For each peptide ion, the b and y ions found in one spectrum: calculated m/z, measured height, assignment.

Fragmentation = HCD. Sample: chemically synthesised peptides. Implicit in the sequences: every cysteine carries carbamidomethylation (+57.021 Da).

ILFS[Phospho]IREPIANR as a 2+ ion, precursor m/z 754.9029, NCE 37
[175.119 88] [y1]
[227.175 41] [b2]
[360.199 15] [y3]
[428.243 13] [y7 2+]
[484.785 43] [y8 2+]
[570.336 100] [y5]
[699.378 48] [y6]

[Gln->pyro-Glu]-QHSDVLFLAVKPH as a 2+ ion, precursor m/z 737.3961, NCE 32
[156.077 27] [y1]
[249.098 39] [b2]
[253.130 89] [y2]
[336.130 17] [b3]
[381.224 29] [y3]
[451.157 86] [b4]
[480.293 10] [y4]
[550.226 100] [b5]
[551.330 26] [y5]
[659.861 2] [b12 2+]
[663.310 52] [b6]
[664.414 21] [y6]
[810.378 32] [b7]
[923.462 14] [b8]
[924.567 21] [y8]
[994.499 12] [b9]
[1023.635 4] [y9]
[1093.568 3] [b10]
[1138.662 3] [y10]
[1225.694 7] [y11]

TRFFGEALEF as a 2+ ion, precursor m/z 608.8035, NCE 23
[166.086 50] [y1]
[258.156 3] [b2]
[295.129 26] [y2]
[405.201 22] [b7 2+]
[408.213 5] [y3]
[461.743 29] [b8 2+]
[479.250 3] [y4]
[526.264 45] [b9 2+]
[552.293 7] [b4]
[609.314 10] [b5]
[665.314 2] [y6]
[738.357 18] [b6]
[809.394 60] [b7]
[922.478 100] [b8]
[959.451 1] [y8]
[1051.521 64] [b9]

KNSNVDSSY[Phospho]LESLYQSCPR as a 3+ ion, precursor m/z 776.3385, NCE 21
[272.172 24] [y2]
[405.682 24] [y6 2+]
[432.202 28] [y3]
[505.740 6] [y8 2+]
[519.234 47] [y4]
[538.208 5] [b9 2+]
[647.293 54] [y5]
[659.272 31] [b11 2+]
[702.788 39] [b12 2+]
[748.318 7] [y11 2+]
[759.330 26] [b13 2+]
[810.356 100] [y6]
[832.380 6] [b8]
[840.861 20] [b14 2+]
[904.891 24] [b15 2+]
[923.440 15] [y7]
[948.407 19] [b16 2+]
[1010.472 34] [y8]
[1075.409 16] [b9]
[1139.515 7] [y9]
[1188.493 7] [b10]
[1317.536 16] [b11]
[1404.568 6] [b12]
[1517.652 12] [b13]

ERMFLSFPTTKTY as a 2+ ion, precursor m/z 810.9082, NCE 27
[182.081 9] [y1]
[283.129 17] [y2]
[286.151 3] [b2]
[411.224 18] [y3]
[417.191 2] [b3]
[456.226 3] [b7 2+]
[504.752 2] [b8 2+]
[512.271 10] [y4]
[564.260 5] [b4]
[613.319 2] [y5]
[669.847 11] [b11 2+]
[677.344 15] [b5]
[710.372 27] [y6]
[720.371 100] [b12 2+]
[746.387 10] [y12 2+]
[764.376 14] [b6]
[857.440 4] [y7]
[911.444 71] [b7]
[944.472 4] [y8]
[1109.545 26] [b9]
[1210.593 36] [b10]
[1338.688 17] [b11]

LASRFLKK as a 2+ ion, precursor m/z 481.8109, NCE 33
[147.113 65] [y1]
[185.128 12] [b2]
[275.208 15] [y2]
[389.750 3] [y6 2+]
[408.758 2] [b7 2+]
[425.269 11] [y7 2+]
[428.262 17] [b4]
[575.330 19] [b5]
[688.414 36] [b6]
[778.493 27] [y6]
[816.509 100] [b7]
[849.531 32] [y7]